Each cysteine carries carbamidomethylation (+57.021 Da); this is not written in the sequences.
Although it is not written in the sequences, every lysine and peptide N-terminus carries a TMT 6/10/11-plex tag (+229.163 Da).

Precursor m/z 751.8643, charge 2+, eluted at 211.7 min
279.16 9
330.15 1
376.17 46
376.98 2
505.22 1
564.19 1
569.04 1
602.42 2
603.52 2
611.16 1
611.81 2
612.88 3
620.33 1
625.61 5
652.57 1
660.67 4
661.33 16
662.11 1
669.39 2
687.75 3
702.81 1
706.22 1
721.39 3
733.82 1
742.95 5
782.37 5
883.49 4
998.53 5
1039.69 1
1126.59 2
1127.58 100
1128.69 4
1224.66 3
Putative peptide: YFEITDEPPY
Estimated confidence: 99%
Modifications: only the fixed ones
Chemical formula: C69[13C]4H100N11[15N]O22
Theoretical neutral mass: 1501.7180 Da
Precursor mass error: -2.6 ppm
Intensity explained: 85%
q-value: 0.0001
Source protein: Coronin-1B (Coro1b, O89046)
Species: Rattus norvegicus
Specificity: one end was not made by the enzyme
Fragment assignments: 279.16 is y2, 376.17 is y3, 376.98 is y3 M+1, 505.22 is y4, 661.33 is b9++, 669.39 is b3, 721.39 is y6, 742.95 is precursor-H2O++, 782.37 is b4, 883.49 is b5, 998.53 is b6, 1127.58 is b7, 1128.69 is b7 M+1, 1224.66 is b8

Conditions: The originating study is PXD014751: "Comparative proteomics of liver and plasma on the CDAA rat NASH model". Derived from Rattus norvegicus. The sample: strain: Han Wistar (RjHan:WI); time: 12 weeks on diet; diet: CDAA and CSAA animals mixed in one TMT plex. The enzyme used for digestion was trypsin. Acquired on Orbitrap Fusion Lumos with CID. Fragment m/z values are accurate only to about 0.5.